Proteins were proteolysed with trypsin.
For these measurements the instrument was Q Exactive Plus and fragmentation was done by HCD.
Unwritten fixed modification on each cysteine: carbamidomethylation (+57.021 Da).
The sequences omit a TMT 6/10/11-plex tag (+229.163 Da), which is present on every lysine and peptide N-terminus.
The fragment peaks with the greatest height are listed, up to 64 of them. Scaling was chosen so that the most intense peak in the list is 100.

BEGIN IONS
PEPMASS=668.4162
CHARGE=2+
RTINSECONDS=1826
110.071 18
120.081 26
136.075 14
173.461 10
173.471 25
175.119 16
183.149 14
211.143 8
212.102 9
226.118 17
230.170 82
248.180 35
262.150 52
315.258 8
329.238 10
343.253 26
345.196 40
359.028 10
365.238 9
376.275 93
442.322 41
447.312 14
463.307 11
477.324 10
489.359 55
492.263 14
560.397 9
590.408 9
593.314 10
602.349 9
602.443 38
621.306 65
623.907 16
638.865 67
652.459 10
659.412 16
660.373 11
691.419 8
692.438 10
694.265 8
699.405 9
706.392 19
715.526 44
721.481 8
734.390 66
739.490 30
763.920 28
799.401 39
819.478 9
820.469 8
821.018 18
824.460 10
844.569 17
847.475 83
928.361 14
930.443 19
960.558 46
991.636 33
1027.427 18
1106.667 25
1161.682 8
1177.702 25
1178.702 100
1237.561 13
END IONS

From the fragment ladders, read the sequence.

The uncharged mass of the precursor at m/z 668.4162 (2+) is 1334.818 Da.

Stepping through the y ions from the C-terminus, beginning from water plus a proton (19.018):
y1 376.275: +357.257 = K(+229.16)
y2 489.359: +113.084 = L/I
y3 602.443: +113.084 = L/I
y4 715.526: +113.083 = L/I
y5 844.569: +129.043 = E
y6 991.636: +147.067 = F
End of the y ladder to MH+: 344.19 = D with the terminal +229.16

b-ion series, N-terminus onward, starting at 1.007 (a proton):
b1 345.196: +344.189 = D with the terminal +229.16
b2 492.263: +147.067 = F
b3 621.306: +129.043 = E
b4 734.390: +113.084 = L/I
b5 847.475: +113.085 = L/I
b6 960.558: +113.083 = L/I
Delta mass, final b ion to full peptide (MH+ minus water): 357.26 = K(+229.16)

Result: DFELIIK, 1334.822 Da (calculated). Caveat: nothing in these steps tells L from I.

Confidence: near certain
Identified fragments: 376.275: y1, 847.475: b5, 230.170: intact tag, 734.390: b4, 621.306: b3, 489.359: y2, 960.558: b6, 715.526: y4, 345.196: b1, 602.443: y3, 991.636: y6, 120.081: immonium F, 706.392: a4, 844.569: y5, 659.412: precursor-H2O²⁺, 492.263: b2, 593.314: a3, 819.478: a5